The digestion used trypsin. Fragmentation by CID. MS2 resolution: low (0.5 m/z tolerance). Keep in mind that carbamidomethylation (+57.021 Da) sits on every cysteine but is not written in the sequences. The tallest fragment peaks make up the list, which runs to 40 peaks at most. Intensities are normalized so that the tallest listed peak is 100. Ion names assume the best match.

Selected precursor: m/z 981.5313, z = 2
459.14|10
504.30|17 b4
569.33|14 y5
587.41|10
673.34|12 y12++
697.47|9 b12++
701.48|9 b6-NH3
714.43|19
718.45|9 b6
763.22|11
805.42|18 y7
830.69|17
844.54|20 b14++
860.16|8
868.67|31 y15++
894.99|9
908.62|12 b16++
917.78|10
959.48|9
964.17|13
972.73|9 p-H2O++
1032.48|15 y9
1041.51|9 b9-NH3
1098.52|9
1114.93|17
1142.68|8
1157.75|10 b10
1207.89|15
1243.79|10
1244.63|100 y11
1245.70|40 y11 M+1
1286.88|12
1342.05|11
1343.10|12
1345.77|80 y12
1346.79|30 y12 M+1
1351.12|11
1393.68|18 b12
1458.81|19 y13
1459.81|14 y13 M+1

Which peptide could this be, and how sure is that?
LLNYITPDKVHVMYAGK 0.99

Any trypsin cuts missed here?
n = 1; after K9.

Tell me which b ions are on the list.
b4, b6, b10, b12, b14 and b16.